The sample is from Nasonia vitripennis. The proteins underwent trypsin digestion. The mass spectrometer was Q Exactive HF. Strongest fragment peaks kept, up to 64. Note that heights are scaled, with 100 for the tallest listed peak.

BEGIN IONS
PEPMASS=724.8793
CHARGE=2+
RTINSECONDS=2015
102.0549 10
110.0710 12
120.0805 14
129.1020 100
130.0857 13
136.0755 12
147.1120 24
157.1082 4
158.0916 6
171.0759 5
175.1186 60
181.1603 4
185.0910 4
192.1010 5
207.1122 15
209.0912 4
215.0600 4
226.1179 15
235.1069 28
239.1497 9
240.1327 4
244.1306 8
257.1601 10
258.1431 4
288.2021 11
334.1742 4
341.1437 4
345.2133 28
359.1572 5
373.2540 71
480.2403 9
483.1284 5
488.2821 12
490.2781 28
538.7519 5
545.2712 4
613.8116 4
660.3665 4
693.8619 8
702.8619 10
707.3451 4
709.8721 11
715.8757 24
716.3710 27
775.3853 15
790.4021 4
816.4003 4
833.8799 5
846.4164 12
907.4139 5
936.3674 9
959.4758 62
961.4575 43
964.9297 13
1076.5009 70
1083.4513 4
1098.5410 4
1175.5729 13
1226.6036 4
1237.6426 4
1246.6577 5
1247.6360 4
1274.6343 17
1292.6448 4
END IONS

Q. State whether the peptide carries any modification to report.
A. Negative.

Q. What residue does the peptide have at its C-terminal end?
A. Residue: arginine (R).

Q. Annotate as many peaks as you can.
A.
E immonium 102.0549
F immonium 120.0805
y1-H2O 157.1082
y1-NH3 158.0916
y1 175.1186
internal PS 185.0910
a2 207.1122
b2 235.1069
y2-NH3 257.1601
b3 334.1742
y3 373.2540
y9^2 480.2403
y4 488.2821
b4 490.2781
b10^2 538.7519
parent-H2O^2 715.8757
parent-NH3^2 716.3710
y7 775.3853
y9 959.4758
b9 961.4575
b10 1076.5009
y10-NH3 1098.5410
b11 1175.5729
b12 1274.6343

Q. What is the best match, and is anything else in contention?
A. SFVRPSGTEDVVR
Confidence in the match: very high, 99%

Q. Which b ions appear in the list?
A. b2, b3, b4, b9, b10, b11 and b12.

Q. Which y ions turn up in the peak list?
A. y1, y3, y4, y7 and y9.